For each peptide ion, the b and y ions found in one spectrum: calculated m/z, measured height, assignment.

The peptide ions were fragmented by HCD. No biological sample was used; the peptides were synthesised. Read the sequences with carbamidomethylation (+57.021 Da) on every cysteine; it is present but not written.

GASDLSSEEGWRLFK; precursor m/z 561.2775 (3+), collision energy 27
129.066 17 b2
147.113 4 y1
216.098 5 b3
294.181 2 y2
331.125 4 b4
403.737 2 y6^2
407.265 1 y3
444.209 4 b5
468.259 2 y7^2
532.780 3 y8^2
563.366 2 y4
576.296 18 y9^2
619.812 71 y10^2
676.354 46 y11^2
733.867 32 y12^2
777.383 100 y13^2
806.467 5 y6
935.510 3 y7
1064.552 2 y8
1151.584 2 y9
1238.616 2 y10

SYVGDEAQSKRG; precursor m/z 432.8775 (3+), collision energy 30
232.140 5 y2
251.103 38 b2
323.685 13 y6^2
360.235 5 y3
388.206 24 y7^2
445.720 18 y8^2
447.267 29 y4
474.231 100 y9^2
523.765 89 y10^2
575.326 27 y5
605.297 4 y11^2
646.363 31 y6
775.406 9 y7
890.433 9 y8
947.454 16 y9

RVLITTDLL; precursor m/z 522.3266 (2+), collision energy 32
132.102 12 y1
245.186 6 y2
292.200 2 b5^2
369.261 5 b3
482.345 19 b4
583.393 8 b5
684.440 4 b6
799.467 100 b7
912.551 15 b8

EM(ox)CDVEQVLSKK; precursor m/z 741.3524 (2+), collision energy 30
147.113 32 y1
275.208 28 y2
277.085 42 b2
362.240 79 y3
465.785 9 y8^2
475.324 54 y4
574.392 39 y5
603.313 51 y10^2
676.831 31 y11^2
702.451 38 y6
831.493 88 y7
930.562 52 y8
1045.589 54 y9
1205.620 100 y10

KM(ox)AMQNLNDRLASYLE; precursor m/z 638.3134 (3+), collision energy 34
148.060 100 y1
261.145 35 y2
276.138 5 b2
347.175 3 b3
360.662 1 b6^2
478.215 3 b4
606.274 3 b5
609.790 4 b10^2
666.332 4 b11^2
701.850 8 b12^2
720.317 6 b6
745.366 31 b13^2
819.401 3 y14^2
826.898 22 b14^2
833.401 3 b7
851.462 5 y7
883.440 4 b15^2
1080.532 3 y9

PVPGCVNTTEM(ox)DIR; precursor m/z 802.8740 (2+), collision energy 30
175.119 3 y1
197.128 6 b2
288.203 18 y2
550.265 2 y4
627.776 1 y10^2
679.308 2 y5
704.813 100 y12^2
754.348 4 y13^2
780.356 5 y6
881.403 4 y7
995.446 10 y8
1094.515 6 y9
1254.545 2 y10
1311.567 3 y11
1408.620 11 y12

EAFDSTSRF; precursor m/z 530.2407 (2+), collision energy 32
166.086 3 y1
201.087 23 b2
322.187 4 y2
348.155 2 b3
409.219 21 y3
430.201 2 y7^2
510.267 35 y4
597.299 98 y5
712.326 100 y6
859.394 52 y7
930.432 6 y8

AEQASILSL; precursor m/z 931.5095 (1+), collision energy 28
201.087 21 b2
219.134 11 y2
329.146 100 b3
332.218 11 y3
400.183 64 b4
445.302 2 y4
487.215 77 b5
532.334 4 y5
600.299 70 b6
713.383 45 b7
731.430 4 y7
800.415 19 b8